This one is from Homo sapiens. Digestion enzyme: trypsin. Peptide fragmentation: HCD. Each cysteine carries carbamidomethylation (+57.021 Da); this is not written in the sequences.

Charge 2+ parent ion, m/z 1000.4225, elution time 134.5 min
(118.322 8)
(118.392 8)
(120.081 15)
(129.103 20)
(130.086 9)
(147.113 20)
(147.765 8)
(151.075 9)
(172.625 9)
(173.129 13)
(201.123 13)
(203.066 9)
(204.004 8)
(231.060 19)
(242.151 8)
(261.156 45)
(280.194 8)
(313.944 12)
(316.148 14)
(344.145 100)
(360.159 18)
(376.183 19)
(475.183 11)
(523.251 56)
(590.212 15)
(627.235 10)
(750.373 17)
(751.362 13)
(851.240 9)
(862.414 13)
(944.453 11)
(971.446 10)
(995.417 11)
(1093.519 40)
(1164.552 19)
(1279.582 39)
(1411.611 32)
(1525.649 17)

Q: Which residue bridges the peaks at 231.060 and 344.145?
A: Observed 113.085, residue mass 113.084, matched to leucine or isoleucine (L/I).

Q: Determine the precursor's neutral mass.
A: 1998.830 Da, from (m/z − 1.00728) × 2.

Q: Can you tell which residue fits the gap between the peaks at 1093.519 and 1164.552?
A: A gap of 71.033 fits alanine (A), residue mass 71.037.

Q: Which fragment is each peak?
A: Imm-F = 120.081, y1-18 = 129.103, y1-17 = 130.086, y1 = 147.113, a2 = 203.066, b2 = 231.060, y2 = 261.156, a3 = 316.148, b3 = 344.145, DLM internal = 360.159, y3 = 376.183, b4 = 475.183, y4 = 523.251, b5 = 590.212, y6 = 750.373, y9 = 1093.519, y10 = 1164.552, y11 = 1279.582, y13 = 1525.649

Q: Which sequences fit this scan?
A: DDLMDMDASQQNLFDNK
ID confidence: firm

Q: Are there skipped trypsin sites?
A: No missed sites.